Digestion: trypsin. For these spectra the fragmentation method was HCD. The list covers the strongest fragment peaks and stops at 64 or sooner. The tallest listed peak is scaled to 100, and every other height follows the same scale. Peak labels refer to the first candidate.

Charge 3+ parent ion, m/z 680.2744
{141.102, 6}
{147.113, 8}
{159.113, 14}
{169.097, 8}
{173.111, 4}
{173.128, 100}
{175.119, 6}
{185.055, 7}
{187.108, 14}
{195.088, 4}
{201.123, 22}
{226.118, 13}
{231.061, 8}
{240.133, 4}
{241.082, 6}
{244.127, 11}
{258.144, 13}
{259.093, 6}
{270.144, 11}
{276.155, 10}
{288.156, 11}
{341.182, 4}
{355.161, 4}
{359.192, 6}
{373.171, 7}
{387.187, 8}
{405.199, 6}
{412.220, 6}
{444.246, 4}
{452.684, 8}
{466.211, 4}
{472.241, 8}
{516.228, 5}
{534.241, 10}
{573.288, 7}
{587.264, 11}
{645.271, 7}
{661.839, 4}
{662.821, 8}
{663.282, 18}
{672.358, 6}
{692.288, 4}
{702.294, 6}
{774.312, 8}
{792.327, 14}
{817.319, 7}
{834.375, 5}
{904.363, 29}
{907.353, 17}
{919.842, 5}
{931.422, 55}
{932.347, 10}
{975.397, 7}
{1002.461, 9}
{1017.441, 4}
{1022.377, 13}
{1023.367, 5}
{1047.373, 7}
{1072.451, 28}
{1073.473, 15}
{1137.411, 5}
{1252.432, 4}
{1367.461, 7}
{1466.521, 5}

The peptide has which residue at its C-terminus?
Lysine, written K.

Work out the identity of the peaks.
147.113 (y1 +K); 276.155 (y2 +E); 405.199 (y3 +E); 534.241 (y4 +E); 663.282 (y5 +E); 792.327 (y6 +E); 907.353 (y7 +D); 1022.377 (y8 +D); 1137.411 (y9 +D); 1252.432 (y10 +D); 1367.461 (y11 +D); 1466.521 (y12 +V); 919.842 (y15 2+ +DKE); 201.123 (b2 +TV); 444.246 (b4 +DK); 573.288 (b5 +E); 672.358 (b6 +V); 1017.441 (b9 +DDD); 258.144 (y2-H2O); 387.187 (y3-H2O); 516.228 (y4-H2O); 645.271 (y5-H2O); 774.312 (y6-H2O); 173.128 (a2); 288.156 (a3); 231.061 (internal DD); 241.082 (internal EE-H2O); 259.093 (internal EE); 355.161 (internal DKE-H2O); 373.171 (internal DKE); 472.241 (internal VDKE)

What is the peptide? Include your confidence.
TVDKEVDDDDDEEEEEK (99%)

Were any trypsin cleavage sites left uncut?
The number of missed sites is 1: after K4.

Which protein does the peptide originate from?
Histidine kinase/HSP90-like ATPase domain-containing protein (PANT1444_LOCUS2762, A0A6T7NR60, Phaeocystis antarctica), residues 214 to 230 (shared; other genes: 1).